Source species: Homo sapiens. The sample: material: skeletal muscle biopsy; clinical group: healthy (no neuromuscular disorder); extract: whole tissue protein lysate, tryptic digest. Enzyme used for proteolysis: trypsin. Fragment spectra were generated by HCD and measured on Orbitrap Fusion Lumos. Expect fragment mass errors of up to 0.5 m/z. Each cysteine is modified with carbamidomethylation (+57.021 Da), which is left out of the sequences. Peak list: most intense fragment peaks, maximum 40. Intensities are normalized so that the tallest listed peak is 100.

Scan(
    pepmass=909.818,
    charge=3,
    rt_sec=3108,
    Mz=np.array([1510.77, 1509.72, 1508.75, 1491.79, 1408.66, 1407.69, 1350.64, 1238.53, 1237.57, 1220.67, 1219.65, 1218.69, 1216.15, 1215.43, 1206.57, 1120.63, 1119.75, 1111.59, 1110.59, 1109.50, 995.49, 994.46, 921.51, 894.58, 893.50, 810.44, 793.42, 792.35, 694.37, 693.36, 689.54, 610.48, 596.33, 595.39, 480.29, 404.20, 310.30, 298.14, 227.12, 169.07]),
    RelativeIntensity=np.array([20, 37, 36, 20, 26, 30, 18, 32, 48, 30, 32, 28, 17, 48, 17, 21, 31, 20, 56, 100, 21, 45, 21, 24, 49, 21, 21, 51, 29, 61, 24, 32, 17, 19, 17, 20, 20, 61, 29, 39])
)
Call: APEPISSKPVIVTGLQDTTVSSDSVAK at M+1 [0.50]
Measured neutral mass: 2726.432 Da (M+1 peak)
Annotation: 1109.50 y11, 298.14 b3, 693.36 y7, 1110.59 y11 isotope, 792.35 y8, 893.50 y9, 1237.57 y12, 1215.43 y24++, 994.46 y10, 169.07 b2, 1509.72 y15 isotope, 1508.75 y15, 1238.53 y12 isotope, 1119.75 b11, 1407.69 y14, 694.37 y7 isotope, 1218.69 b12, 1408.66 y14 isotope, 894.58 y9 isotope, 810.44 b8, 995.49 y10 isotope, 1120.63 b11 isotope, 1491.79 y15-NH3, 404.20 y4, 595.39 b6, 1350.64 y13, 1206.57 y24-NH3++ or y24-H2O++, 480.29 a5